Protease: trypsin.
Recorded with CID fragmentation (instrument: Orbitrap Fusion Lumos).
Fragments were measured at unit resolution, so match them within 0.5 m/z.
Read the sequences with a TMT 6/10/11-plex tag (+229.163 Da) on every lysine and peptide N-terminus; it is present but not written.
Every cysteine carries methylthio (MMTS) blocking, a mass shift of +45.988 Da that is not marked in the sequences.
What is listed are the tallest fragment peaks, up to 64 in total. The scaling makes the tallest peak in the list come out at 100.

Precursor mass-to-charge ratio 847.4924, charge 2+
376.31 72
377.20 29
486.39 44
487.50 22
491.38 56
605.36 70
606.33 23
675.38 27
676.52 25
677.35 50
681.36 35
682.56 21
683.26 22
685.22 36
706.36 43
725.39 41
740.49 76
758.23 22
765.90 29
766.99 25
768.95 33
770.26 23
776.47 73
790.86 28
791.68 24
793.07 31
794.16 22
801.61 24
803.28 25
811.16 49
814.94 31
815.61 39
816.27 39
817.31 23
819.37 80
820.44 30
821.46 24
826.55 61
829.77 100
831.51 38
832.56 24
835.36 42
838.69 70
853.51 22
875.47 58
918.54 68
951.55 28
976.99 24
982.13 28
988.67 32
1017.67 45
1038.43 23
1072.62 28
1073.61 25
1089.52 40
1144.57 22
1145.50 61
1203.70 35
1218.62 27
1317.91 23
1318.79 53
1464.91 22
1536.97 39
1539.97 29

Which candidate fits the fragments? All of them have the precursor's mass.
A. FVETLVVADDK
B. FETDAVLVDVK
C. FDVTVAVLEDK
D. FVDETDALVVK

Option: A; peptide: FVETLVVADDK.

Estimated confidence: 99%
Annotated peaks: y1 = 376.31 | b1 = 377.20 | y2 = 491.38 | b3 = 605.36 | y3 = 606.33 | y4 = 677.35 | b4 = 706.36 | y5 = 776.47 | b5 = 819.37 | b5 isotope = 820.44 | precursor-H2O++ = 838.69 | y6 = 875.47 | b6 = 918.54 | y7 = 988.67 | b7 = 1017.67 | y8-NH3 = 1072.62 | y8 = 1089.52 | b9 = 1203.70 | y9 = 1218.62 | y10 = 1317.91 | b10 = 1318.79